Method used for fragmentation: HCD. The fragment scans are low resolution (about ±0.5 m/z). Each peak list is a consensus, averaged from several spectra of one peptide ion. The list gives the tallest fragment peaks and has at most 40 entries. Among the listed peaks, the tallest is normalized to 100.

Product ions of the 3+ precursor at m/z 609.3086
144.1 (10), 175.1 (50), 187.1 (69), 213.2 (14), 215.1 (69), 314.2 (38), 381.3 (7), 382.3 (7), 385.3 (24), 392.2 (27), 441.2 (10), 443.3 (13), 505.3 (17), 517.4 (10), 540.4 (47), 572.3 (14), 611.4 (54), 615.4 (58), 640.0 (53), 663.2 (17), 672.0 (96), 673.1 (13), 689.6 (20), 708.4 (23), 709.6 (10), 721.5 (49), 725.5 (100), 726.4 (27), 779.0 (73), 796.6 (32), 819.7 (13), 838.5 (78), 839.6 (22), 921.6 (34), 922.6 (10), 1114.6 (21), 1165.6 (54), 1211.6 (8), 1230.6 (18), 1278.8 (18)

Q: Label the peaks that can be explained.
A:
mz,ion
175.1,y1
540.4,y4
611.4,y5
725.5,y6
838.5,y7
1114.6,y9
615.4,y10²⁺
672.0,y11²⁺
721.5,y12²⁺
779.0,y13²⁺
385.3,b4
708.4,y6-NH3
1211.6,y10-H2O
819.7,y14-H2O²⁺
709.6,y6-NH3 13C
726.4,y6 13C
839.6,y7 13C

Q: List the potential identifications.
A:
1. GIVDVLDEM[+15.9949]LNALDHR (confident)

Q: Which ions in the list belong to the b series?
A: b4.

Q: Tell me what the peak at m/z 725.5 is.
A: Ion: y6. m/z: 725.5. Corresponds to the last 6 residues (NALDHR), charge 1+.